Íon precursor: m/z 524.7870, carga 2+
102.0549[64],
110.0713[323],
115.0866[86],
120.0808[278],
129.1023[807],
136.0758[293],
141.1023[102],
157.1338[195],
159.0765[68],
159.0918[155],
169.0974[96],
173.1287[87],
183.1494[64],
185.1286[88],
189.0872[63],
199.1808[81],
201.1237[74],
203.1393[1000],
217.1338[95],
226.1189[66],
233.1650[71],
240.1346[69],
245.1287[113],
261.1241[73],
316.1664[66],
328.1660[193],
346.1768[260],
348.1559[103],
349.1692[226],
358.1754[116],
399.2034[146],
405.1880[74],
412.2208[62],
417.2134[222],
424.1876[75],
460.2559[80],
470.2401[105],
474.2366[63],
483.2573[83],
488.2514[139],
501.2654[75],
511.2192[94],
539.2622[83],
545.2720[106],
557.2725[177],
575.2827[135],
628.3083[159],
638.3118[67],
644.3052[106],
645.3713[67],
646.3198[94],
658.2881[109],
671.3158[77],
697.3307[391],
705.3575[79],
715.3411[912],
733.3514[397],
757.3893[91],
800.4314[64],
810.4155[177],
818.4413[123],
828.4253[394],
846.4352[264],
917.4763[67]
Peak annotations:
203.1393,y2
169.0974,b2
316.1664,b3
417.2134,b4
488.2514,b5
545.2720,b6
646.3198,b7
733.3514,b8
846.4352,b9
917.4763,b10
185.1286,y2-H2O
399.2034,b4-H2O
470.2401,b5-H2O
628.3083,b7-H2O
715.3411,b8-H2O
828.4253,b9-H2O
141.1023,a2
460.2559,a5
705.3575,a8
818.4413,a9
159.0765,GT internal
173.1287,SL-CO internal
189.0872,TS internal
201.1237,SL internal
217.1338,PF-CO internal
245.1287,PF internal
328.1660,PFT-H2O internal
346.1768,PFT internal
474.2366,PFTAG internal
575.2827,PFTAGT internal
120.0808,immonium F
Hits:
- APFTAGTSLAL (almost certain)
Mods: none
Mass error: -0.6 ppm
Bonds covered: 9 of 10
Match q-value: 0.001
Taxon: Homo sapiens

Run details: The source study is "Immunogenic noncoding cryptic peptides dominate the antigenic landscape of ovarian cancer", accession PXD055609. The sample under study is from Homo sapiens. Sample conditions: clinical group: metastatic ovarian cancer; extract: HLA class I immunopeptidome. No protease step here; the peptides were measured undigested. Run on Orbitrap Eclipse, fragmented with HCD.